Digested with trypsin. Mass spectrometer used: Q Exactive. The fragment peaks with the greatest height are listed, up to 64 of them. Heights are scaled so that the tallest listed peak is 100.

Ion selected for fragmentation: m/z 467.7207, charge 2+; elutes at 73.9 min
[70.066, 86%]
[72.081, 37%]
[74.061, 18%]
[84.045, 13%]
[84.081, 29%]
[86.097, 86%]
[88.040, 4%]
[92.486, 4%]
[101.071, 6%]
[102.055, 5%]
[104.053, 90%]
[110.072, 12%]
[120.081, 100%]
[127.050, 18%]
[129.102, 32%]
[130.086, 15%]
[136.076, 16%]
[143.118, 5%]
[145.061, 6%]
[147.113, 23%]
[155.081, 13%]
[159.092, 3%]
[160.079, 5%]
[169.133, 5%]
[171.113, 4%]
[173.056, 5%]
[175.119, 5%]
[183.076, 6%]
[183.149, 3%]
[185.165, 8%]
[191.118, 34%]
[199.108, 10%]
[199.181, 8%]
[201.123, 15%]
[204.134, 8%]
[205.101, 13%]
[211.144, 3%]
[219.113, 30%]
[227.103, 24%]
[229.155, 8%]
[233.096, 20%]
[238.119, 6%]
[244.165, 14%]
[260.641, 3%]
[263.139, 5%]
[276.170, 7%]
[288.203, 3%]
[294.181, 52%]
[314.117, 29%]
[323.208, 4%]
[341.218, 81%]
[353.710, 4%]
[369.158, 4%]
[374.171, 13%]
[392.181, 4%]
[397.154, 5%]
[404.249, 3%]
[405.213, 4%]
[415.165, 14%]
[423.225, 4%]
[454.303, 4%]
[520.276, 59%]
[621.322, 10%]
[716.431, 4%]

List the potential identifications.
1. [Gln->pyro-Glu]-QAMTPEFK: 0.99

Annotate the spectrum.
imm. P = 70.066 | imm. T = 74.061 | a1+ = 84.045 | imm. K-NH3 = 84.081 | imm. Q = 101.071 | imm. E = 102.055 | imm. M = 104.053 | imm. F = 120.081 | y1-H2O+ = 129.102 | y1-NH3+ = 130.086 | y1+ = 147.113 | a2+ = 155.081 | internal TP-CO = 171.113 | b2+ = 183.076 | internal TP = 199.108 | internal MT-CO = 205.101 | internal PE = 227.103 | internal MT = 233.096 | y4++ = 260.641 | y2-H2O+ = 276.170 | y2+ = 294.181 | b3+ = 314.117 | internal PEF = 374.171 | b4-H2O+ = 397.154 | y3-H2O+ = 405.213 | b4+ = 415.165 | y3+ = 423.225 | y4+ = 520.276 | y5+ = 621.322

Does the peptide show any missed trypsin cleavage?
It has none.